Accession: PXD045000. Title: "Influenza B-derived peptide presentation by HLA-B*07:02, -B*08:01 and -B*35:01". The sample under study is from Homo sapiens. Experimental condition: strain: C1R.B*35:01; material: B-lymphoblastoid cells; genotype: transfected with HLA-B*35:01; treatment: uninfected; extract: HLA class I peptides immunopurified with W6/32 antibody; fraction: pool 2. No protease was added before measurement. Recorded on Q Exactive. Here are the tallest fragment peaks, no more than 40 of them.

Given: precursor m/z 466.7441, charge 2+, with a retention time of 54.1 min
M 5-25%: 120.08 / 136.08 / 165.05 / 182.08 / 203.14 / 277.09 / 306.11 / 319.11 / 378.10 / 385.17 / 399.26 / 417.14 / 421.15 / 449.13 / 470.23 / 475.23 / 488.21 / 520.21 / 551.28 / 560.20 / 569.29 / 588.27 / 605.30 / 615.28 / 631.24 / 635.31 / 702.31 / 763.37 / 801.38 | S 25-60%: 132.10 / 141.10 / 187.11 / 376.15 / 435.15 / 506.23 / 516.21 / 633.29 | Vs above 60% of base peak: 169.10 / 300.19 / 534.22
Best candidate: SAM(+15.99)EVVPAL
Confidence in the match: 0.99
PTMs: oxidation on M3 | Calculated mass: 931.4685 Da | Mass error: +5.5 ppm | Share of listed intensity explained: 73% | Cleavages seen: 6 of 8 | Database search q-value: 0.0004 | Source protein: F-box only protein 21 (FBXO21, O94952) | Protein's organism: Homo sapiens | Neutral mass: 931.474 Da | Order not fixed by the main ion series: S1-M3
Peak annotations: 132.10 [y1], 141.10 [internal-PA-CO], 169.10 [internal-PA], 203.14 [y2], 277.09 [internal-M(+15.99)E], 300.19 [y3], 306.11 [b3], 376.15 [internal-M(+15.99)EV], 399.26 [y4], 417.14 [b4-H2O], 435.15 [b4], 470.23 [b5-CH4SO], 506.23 [a5], 516.21 [b5-H2O], 534.22 [b5], 569.29 [b6-CH4SO], 605.30 [a6], 615.28 [b6-H2O], 633.29 [b6], 801.38 [b8]